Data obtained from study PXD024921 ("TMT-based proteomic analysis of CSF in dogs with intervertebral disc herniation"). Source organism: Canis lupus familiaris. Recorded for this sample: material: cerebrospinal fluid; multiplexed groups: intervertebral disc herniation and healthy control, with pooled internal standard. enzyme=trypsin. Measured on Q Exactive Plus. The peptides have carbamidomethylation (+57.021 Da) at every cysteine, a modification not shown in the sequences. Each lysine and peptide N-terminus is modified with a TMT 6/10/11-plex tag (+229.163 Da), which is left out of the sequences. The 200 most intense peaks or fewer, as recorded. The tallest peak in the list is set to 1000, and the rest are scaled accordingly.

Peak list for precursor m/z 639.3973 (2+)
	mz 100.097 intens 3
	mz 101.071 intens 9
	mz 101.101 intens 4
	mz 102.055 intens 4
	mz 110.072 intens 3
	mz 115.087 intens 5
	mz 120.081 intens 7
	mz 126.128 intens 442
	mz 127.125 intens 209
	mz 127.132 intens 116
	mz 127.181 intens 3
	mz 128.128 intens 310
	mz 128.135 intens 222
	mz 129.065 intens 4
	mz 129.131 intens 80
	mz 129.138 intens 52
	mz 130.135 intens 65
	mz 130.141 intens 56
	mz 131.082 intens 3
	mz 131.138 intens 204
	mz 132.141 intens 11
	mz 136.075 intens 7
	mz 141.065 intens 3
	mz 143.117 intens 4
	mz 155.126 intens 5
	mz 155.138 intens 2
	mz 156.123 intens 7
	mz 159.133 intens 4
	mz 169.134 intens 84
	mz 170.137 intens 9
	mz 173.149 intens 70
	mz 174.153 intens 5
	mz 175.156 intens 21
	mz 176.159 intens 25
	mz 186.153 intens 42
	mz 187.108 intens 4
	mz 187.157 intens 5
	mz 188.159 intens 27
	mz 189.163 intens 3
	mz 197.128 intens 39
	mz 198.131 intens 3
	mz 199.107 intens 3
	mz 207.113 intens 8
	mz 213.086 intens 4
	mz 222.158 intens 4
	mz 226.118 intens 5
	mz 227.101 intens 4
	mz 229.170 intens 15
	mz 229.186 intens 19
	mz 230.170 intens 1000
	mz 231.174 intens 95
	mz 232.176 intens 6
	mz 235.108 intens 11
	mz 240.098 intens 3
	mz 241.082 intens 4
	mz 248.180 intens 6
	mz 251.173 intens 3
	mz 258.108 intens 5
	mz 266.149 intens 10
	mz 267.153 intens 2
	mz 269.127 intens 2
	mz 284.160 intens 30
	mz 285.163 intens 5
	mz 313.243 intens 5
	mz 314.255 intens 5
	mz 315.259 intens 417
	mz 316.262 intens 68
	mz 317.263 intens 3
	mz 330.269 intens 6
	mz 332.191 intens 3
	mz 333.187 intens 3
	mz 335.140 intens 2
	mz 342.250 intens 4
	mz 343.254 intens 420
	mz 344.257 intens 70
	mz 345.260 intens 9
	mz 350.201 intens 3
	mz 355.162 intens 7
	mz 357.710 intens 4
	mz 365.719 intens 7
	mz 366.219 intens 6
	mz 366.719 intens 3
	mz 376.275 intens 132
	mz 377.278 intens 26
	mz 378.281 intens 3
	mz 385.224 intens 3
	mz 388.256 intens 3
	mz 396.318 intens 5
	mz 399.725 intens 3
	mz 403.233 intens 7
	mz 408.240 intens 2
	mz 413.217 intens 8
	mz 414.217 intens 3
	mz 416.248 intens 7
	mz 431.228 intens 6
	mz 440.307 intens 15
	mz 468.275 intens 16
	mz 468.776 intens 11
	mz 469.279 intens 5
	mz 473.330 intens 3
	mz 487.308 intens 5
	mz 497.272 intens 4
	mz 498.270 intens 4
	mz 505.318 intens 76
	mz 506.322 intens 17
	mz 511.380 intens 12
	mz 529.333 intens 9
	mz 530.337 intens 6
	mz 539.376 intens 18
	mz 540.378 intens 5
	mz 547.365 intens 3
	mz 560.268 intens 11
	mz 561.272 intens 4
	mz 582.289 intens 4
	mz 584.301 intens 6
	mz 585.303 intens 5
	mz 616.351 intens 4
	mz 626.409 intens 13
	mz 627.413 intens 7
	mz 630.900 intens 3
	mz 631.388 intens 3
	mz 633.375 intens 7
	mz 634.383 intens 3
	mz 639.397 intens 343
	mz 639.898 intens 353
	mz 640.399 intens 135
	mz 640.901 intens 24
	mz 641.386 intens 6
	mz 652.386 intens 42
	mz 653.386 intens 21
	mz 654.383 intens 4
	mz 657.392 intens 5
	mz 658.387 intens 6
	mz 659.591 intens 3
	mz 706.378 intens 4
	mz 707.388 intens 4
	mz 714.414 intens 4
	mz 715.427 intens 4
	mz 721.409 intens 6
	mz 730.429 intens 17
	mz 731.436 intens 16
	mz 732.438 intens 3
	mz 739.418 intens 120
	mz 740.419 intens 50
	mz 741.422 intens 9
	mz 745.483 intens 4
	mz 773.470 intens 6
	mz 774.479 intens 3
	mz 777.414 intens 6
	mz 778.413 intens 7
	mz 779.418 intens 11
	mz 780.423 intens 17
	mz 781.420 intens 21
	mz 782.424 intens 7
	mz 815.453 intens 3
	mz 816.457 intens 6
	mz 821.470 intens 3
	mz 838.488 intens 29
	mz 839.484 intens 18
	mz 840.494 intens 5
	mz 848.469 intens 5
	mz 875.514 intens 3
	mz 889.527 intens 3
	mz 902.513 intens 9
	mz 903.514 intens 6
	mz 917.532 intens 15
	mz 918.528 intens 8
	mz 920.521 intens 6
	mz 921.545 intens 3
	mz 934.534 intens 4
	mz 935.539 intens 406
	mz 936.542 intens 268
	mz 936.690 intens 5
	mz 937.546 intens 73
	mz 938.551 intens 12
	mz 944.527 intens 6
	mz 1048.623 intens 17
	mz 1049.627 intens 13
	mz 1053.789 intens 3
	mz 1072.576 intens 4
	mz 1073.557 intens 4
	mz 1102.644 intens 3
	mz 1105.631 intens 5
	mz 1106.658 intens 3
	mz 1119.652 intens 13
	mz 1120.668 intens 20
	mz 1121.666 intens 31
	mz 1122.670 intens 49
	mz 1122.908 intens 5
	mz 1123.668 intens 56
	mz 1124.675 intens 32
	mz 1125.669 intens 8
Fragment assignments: 376.275 = y1 +K | 505.318 = y2 +E | 652.386 = y3 +F | 739.418 = y4 +S | 838.488 = y5 +V | 935.539 = y6 +P | 468.275 = y6++ | 343.254 = b1 +I | 440.307 = b2 +P | 539.376 = b3 +V | 626.409 = b4 +S | 773.470 = b5 +F | 902.513 = b6 +E | 487.308 = y2-H2O | 721.409 = y4-H2O | 917.532 = y6-H2O | 315.259 = a1 | 511.380 = a3 | 745.483 = a5 | 639.397 = parent++ | 169.134 = internal PV-CO | 187.108 = internal VS | 197.128 = internal PV | 207.113 = internal SF-CO | 235.108 = internal SF | 266.149 = internal PVS-H2O | 284.160 = internal PVS | 431.228 = internal PVSF | 560.268 = internal PVSFE | 102.055 = imm E | 120.081 = imm F | 230.170 = cleaved tag | 126.128 = reporter | 127.125 = reporter | 127.132 = reporter | 128.128 = reporter | 128.135 = reporter | 129.131 = reporter | 129.138 = reporter | 130.135 = reporter | 130.141 = reporter | 131.138 = reporter | 132.141 = reporter isotope | 170.137 = internal PV-CO isotope | 198.131 = internal PV isotope | 231.174 = cleaved tag isotope | 232.176 = cleaved tag 2nd isotope | 267.153 = internal PVS-H2O isotope | 285.163 = internal PVS isotope | 316.262 = a1 isotope | 317.263 = a1 2nd isotope | 344.257 = b1 isotope | 345.260 = b1 2nd isotope | 377.278 = y1 isotope | 378.281 = y1 2nd isotope | 468.776 = y6++ isotope | 469.279 = y6++ 2nd isotope | 506.322 = y2 isotope | 540.378 = b3 isotope | 561.272 = internal PVSFE isotope | 627.413 = b4 isotope | 639.898 = parent++ isotope | 640.399 = parent++ 2nd isotope | 640.901 = parent++ 3rd isotope | 653.386 = y3 isotope | 740.419 = y4 isotope | 741.422 = y4 2nd isotope | 774.479 = b5 isotope | 839.484 = y5 isotope | 840.494 = y5 2nd isotope | 903.514 = b6 isotope | 918.528 = y6-H2O isotope | 936.542 = y6 isotope | 937.546 = y6 2nd isotope | 938.551 = y6 3rd isotope
Hits:
1) IPVSFEK, probability 99%
Modified residues: only the fixed ones | Formula: C55[13C]8H102N10[15N]2O15 | Calculated monoisotopic mass: 1276.7797 Da | Backbone bonds with an ion: 6 of 6 | Measured neutral mass: 1276.780 Da | Stretches of unproven order: none